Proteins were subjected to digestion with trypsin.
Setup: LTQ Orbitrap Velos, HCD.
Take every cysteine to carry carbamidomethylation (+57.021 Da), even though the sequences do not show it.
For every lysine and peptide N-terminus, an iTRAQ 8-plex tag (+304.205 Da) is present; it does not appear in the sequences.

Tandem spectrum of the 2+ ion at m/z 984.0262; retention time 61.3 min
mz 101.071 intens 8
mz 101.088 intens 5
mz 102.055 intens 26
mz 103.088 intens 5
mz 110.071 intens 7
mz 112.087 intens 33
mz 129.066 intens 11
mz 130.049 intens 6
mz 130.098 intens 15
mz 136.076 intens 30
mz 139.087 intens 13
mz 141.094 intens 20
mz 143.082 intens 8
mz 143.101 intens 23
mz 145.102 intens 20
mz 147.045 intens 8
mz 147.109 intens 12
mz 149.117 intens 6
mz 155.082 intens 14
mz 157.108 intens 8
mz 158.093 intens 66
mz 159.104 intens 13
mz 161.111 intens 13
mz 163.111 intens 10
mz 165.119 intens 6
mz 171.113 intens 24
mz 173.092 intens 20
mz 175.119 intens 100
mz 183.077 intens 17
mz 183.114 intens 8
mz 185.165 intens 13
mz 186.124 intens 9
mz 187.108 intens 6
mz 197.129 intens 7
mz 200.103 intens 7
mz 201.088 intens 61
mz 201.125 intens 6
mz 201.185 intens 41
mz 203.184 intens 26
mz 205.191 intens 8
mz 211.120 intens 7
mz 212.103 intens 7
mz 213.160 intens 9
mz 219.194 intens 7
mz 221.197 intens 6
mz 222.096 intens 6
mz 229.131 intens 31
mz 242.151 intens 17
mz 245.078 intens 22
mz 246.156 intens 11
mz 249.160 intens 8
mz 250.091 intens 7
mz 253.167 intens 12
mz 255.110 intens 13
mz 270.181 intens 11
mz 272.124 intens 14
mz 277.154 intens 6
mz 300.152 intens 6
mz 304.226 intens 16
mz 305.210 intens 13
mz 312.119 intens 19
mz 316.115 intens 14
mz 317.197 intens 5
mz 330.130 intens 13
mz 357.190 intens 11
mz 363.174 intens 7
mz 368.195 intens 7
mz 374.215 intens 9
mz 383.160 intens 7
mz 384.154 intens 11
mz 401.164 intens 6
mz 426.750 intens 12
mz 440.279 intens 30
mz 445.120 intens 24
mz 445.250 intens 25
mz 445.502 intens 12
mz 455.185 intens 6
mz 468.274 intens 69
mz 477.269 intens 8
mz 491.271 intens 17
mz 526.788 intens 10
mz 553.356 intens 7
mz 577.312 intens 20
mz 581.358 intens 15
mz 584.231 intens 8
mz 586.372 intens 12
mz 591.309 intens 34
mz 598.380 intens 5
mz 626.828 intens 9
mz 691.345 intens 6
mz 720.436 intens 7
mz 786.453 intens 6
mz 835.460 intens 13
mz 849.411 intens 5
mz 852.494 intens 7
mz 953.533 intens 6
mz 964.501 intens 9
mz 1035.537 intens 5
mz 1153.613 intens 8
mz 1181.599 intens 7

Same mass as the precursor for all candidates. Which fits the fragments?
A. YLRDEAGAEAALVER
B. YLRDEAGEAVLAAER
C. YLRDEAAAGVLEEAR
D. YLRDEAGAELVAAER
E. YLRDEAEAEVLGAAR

YLRDEAEAEVLGAAR (E).

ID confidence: almost certain
Peaks accounted for: 175.119 = y1; 468.274 = b1; 158.093 = y1-17; 591.309 = b7^2; 112.087 = imm. R-17; 229.131 = y2-17; 440.279 = a1; 136.076 = imm. Y; 102.055 = imm. E; 312.119 = int(EAE-18); 242.151 = int(LGA); 581.358 = b2; 316.115 = int(DEA); 272.124 = int(AEA); 330.130 = int(EAE); 835.460 = b4-17; 305.210 = tag ion; 586.372 = y6; 357.190 = y4-17; 246.156 = y2; 270.181 = int(VLG); 374.215 = y4; 626.828 = b8^2; 964.501 = b5-17; 1153.613 = a7; 157.108 = y1-18; 553.356 = a2; 1181.599 = b7; 852.494 = b4; 200.103 = int(GAA); 720.436 = b3-17; 786.453 = y8; 300.152 = int(AEV); 401.164 = int(EAEA); 691.345 = b9^2; 1035.537 = b6-17; 317.197 = y3